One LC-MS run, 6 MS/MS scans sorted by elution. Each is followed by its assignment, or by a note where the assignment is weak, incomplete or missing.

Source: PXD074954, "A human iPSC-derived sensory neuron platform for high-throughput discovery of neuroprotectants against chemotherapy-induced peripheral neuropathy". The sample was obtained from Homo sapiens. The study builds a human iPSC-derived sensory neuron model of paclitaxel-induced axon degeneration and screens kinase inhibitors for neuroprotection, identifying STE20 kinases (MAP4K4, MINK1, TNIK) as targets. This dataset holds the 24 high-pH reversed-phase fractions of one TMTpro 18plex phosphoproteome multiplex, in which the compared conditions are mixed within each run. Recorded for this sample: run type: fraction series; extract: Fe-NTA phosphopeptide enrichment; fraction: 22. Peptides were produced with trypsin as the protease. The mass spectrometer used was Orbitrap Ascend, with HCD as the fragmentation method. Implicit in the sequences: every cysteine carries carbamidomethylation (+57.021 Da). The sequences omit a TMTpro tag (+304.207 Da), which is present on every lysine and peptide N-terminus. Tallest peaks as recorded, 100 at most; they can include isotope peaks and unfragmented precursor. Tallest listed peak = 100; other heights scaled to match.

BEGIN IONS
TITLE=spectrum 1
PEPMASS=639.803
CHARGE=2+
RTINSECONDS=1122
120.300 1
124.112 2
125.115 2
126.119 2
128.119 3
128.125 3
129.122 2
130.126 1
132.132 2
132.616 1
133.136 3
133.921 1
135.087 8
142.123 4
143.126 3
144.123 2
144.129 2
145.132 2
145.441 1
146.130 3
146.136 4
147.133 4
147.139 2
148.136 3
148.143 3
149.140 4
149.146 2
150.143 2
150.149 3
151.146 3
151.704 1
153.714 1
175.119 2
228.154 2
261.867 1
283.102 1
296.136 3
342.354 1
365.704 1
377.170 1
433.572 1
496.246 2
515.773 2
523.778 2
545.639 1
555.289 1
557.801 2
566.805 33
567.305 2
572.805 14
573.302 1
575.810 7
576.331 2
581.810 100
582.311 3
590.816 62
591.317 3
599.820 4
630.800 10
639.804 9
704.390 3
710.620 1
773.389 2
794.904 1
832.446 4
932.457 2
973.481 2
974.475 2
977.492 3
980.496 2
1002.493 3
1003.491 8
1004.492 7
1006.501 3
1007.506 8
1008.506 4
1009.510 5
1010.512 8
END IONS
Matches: unknown
Neutral mass: 1277.591 Da

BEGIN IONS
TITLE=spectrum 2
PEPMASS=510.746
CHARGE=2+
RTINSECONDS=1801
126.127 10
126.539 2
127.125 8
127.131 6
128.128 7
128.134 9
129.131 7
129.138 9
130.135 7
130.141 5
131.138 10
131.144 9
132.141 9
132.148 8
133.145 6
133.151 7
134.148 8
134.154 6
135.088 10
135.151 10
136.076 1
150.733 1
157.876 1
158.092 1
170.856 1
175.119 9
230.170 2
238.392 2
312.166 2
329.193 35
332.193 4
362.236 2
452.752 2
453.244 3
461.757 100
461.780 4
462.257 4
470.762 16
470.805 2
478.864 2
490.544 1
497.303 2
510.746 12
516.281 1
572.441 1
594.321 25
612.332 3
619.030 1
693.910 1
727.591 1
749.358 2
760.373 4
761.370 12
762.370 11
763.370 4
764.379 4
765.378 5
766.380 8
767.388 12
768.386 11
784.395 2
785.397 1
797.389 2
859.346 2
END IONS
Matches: no reliable match
Neutral mass: 1019.477 Da

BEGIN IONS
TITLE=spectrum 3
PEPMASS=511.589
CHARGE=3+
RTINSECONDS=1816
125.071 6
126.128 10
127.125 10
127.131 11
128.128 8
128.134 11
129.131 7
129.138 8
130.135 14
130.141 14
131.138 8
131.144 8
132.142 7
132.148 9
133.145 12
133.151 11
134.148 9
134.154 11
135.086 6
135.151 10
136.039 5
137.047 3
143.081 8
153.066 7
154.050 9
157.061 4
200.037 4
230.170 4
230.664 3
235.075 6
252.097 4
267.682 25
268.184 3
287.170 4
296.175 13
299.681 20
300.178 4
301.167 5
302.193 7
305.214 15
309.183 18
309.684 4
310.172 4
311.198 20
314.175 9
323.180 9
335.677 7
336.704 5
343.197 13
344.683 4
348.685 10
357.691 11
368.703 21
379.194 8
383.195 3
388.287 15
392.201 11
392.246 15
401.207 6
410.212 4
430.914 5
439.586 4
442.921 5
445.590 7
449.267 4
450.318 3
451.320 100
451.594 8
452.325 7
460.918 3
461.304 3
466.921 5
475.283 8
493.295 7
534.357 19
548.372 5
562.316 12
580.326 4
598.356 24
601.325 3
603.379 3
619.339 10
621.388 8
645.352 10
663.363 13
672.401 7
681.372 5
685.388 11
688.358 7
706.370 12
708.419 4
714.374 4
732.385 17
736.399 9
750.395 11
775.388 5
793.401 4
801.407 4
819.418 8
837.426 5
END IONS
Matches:
#1 STSTS(ph)SM(ox)K 0.75
#2 STST(ph)SSM(ox)K 0.15
#3 STSTSS(ph)M(ox)K 0.05
Too few site-determining ions to place the modification firmly.
Neutral mass: 1531.745 Da
Fragment matches under the best match: 126.128 reporter, 127.125 reporter, 127.131 reporter, 128.128 reporter, 128.134 reporter, 129.131 reporter, 129.138 reporter, 130.135 reporter, 130.141 reporter, 131.138 reporter, 131.144 reporter, 132.142 reporter, 132.148 reporter, 133.145 reporter, 133.151 reporter, 134.148 reporter, 134.154 reporter, 135.151 reporter, 267.682 y2-CH4SO++, 268.184 y2-CH4SO++ 13C, 299.681 y2++, 305.214 whole tag, 311.198 y3-CH4SO++, 343.197 y3++, 392.246 b1, 451.320 y1, 452.325 y1 13C, 475.283 b2-H2O, 493.295 b2, 534.357 y2-CH4SO, 562.316 b3-H2O, 580.326 b3, 598.356 y2, 621.388 y3-CH4SO, 663.363 b4-H2O, 681.372 b4, 685.388 y3, 750.395 b5-H3PO4, 837.426 b6-H3PO4

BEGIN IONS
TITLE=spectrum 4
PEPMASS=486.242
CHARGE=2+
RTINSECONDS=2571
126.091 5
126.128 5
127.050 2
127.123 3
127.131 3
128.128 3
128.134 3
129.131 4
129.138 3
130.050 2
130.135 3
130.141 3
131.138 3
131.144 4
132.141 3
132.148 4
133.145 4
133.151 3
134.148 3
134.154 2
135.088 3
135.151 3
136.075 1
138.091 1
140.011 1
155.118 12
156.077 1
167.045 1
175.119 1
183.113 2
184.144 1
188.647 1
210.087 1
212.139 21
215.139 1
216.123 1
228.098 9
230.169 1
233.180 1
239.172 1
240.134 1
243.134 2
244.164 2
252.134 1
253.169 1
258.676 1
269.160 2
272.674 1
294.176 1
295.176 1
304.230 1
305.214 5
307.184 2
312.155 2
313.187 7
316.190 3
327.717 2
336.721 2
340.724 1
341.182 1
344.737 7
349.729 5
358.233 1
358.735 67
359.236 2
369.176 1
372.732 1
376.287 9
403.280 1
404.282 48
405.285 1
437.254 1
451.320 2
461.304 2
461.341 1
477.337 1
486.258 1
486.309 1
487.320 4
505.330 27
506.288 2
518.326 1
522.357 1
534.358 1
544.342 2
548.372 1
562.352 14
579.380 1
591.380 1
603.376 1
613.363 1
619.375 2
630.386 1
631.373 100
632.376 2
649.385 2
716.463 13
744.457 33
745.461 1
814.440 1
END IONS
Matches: unidentified
Neutral mass: 970.469 Da

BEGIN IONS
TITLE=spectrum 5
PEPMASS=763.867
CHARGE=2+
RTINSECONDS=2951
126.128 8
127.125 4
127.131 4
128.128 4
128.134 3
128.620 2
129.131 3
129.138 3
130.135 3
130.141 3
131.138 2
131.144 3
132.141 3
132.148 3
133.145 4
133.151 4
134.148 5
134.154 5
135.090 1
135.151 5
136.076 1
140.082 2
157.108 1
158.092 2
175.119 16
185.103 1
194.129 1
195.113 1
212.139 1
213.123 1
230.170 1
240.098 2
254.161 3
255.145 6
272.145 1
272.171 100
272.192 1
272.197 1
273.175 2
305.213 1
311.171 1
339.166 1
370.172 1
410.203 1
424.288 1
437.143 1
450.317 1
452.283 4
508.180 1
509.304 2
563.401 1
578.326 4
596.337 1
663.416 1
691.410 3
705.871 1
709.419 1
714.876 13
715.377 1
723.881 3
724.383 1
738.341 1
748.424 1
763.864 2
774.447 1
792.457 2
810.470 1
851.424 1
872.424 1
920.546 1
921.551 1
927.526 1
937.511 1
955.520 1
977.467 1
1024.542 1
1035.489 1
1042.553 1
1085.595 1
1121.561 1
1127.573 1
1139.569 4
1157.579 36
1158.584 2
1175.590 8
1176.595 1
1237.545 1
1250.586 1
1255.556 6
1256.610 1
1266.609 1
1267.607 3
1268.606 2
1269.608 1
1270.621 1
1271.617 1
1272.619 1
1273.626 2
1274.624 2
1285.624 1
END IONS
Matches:
#1 FGS(ph)LTYSDPR 0.55
Neutral mass: 1525.719 Da
Fragment matches: 126.128 reporter, 127.125 reporter, 127.131 reporter, 128.128 reporter, 128.134 reporter, 129.131 reporter, 129.138 reporter, 130.135 reporter, 130.141 reporter, 131.138 reporter, 131.144 reporter, 132.141 reporter, 132.148 reporter, 133.145 reporter, 133.151 reporter, 134.148 reporter, 134.154 reporter, 135.151 reporter, 136.076 immonium Y, 157.108 y1-H2O, 158.092 y1-NH3, 175.119 y1, 254.161 y2-H2O, 255.145 y2-NH3, 272.171 y2, 273.175 y2 13C, 305.213 whole tag, 370.172 y3-NH3, 424.288 a1, 452.283 b1, 509.304 b2, 578.326 b3-H3PO4, 691.410 b4-H3PO4, 714.876 precursor-H3PO4++, 715.377 precursor-H3PO4++ 13C, 738.341 y6, 763.864 precursor++, 792.457 b5-H3PO4, 851.424 y7, 872.424 b5-H2O, 955.520 b6-H3PO4, 977.467 y9-H3PO4, 1035.489 b6-H2O, 1042.553 b7-H3PO4, 1157.579 b8-H3PO4, 1158.584 b8-H3PO4 13C, 1237.545 b8-H2O, 1255.556 b8

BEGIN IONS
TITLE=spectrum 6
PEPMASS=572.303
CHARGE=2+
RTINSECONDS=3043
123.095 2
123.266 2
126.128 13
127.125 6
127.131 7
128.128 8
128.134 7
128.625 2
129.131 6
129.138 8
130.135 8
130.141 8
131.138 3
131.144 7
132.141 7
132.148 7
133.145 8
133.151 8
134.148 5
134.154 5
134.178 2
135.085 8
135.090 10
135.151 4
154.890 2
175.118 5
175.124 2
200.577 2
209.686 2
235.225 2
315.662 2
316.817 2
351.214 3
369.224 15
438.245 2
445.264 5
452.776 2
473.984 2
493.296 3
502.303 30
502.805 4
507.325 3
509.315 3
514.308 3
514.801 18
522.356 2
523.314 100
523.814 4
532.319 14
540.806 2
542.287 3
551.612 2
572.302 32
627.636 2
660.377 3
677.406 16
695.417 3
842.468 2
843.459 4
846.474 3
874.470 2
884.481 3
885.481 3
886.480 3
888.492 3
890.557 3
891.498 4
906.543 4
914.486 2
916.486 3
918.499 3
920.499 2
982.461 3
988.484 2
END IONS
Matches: no reliable match
Neutral mass: 1142.591 Da